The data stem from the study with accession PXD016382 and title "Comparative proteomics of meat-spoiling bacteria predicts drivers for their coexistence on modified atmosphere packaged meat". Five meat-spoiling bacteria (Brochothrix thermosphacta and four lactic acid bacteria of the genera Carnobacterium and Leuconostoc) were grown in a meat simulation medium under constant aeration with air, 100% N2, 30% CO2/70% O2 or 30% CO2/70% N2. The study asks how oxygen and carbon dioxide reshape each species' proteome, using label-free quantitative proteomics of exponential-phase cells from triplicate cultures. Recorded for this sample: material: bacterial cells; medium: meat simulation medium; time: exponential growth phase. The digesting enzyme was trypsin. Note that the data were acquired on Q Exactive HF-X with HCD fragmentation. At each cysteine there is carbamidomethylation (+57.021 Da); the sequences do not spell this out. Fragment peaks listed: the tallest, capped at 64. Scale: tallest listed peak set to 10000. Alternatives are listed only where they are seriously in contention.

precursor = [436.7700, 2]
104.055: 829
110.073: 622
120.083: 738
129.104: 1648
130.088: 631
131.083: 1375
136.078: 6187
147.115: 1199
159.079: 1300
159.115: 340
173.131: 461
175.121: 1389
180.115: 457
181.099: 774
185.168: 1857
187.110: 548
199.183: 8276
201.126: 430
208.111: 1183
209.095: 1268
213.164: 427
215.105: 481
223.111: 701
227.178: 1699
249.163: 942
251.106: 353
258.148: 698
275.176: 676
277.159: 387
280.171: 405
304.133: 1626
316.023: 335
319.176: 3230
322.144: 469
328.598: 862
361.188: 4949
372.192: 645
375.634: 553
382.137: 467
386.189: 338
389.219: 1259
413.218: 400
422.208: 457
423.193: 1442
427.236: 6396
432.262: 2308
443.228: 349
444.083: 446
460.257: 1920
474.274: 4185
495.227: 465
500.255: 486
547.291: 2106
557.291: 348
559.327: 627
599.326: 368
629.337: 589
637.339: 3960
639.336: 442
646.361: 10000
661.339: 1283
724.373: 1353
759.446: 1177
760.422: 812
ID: IISVANQK (99%)
Modifications: none
Bonds covered: 7 of 7
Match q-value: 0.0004
Peak annotations:
mz,ion
147.115,y1+ +K
275.176,y2+ +Q
389.219,y3+ +N
460.257,y4+ +A
559.327,y5+ +V
280.171,y5++
646.361,y6+ +S
759.446,y7+ +I
227.178,b2+ +II
129.104,y1-H2O+
130.088,y1-NH3+
258.148,y2-NH3+
372.192,y3-NH3+
443.228,y4-NH3+
629.337,y6-NH3+
199.183,a2+
413.218,internal VANQ